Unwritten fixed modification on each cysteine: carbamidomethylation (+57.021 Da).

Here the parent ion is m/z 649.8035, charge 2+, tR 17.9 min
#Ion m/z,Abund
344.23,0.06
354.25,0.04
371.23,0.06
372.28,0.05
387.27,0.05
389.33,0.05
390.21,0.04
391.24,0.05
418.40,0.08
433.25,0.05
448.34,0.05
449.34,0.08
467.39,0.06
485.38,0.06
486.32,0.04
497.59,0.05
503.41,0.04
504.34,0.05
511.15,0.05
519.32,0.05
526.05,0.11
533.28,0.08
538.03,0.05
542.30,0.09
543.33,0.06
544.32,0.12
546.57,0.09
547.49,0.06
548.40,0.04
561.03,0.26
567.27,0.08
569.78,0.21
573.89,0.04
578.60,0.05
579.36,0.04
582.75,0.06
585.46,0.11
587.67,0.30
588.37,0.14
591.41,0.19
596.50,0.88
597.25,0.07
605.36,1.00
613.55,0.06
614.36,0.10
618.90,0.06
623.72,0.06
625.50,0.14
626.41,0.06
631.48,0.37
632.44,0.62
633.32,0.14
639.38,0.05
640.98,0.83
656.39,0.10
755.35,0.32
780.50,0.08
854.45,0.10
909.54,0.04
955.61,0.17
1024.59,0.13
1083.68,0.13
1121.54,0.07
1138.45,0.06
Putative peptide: TNQTVVHEDNAA
Estimated confidence: 99%
Molecular formula: C52H83N17O22
Theoretical neutral mass: 1297.5899 Da
Precursor mass error: +2.0 ppm
Bonds covered: 9 of 11
Taxon: Bacillus subtilis
Precursor neutral mass: 1297.592 Da
Termini: one end was not made by the enzyme
Order taken from the database: T1-N2, N10-A11
Assignments: 605.36 b11^2, 640.98 prec-H2O^2, 755.35 y7, 955.61 y9, 625.50 b6-H2O, 1024.59 b9, 1083.68 y10, 544.32 b5, 854.45 y8, 656.39 y6, 542.30 y10^2, 780.50 b7, 1121.54 b10-NH3, 344.23 b3, 519.32 y5, 639.38 y6-NH3, 909.54 b8

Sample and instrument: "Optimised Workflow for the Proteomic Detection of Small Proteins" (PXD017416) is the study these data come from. Biological source: Bacillus subtilis subsp. subtilis str. 168. The peptides result from digestion with trypsin. Precursors were fragmented using CID. Low-resolution MS/MS; allow 0.5 m/z on fragment masses.